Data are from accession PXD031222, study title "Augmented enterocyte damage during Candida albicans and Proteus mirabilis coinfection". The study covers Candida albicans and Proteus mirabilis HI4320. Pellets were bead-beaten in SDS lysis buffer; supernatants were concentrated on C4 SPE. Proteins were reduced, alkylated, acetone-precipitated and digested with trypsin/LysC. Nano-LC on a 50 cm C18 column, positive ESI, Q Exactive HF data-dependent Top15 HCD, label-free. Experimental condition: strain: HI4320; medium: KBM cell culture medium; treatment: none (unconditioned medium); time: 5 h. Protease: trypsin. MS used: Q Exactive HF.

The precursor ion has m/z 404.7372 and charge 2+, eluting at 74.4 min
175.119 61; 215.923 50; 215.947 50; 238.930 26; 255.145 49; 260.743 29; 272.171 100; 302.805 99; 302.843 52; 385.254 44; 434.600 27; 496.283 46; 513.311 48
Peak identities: 175.119 = y1, 255.145 = y2-17, 272.171 = y2, 385.254 = y3, 496.283 = y4-17, 513.311 = y4
Shortlist: {"(-17.03)-QALQLPR": "99%"}
Modifications: cyclisation to pyroglutamate on the N-terminus
Molecular formula: C36H61N11O10
Monoisotopic mass: 807.4603 Da
Mass error: -0.5 ppm
Backbone bonds with an ion: 4 of 6
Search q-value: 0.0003
Source protein: Trigger factor (tig, B4EU52)
Residues: 328-334
Species: Proteus mirabilis
Neutral mass: 807.460 Da
Order taken from the database: Q1-L3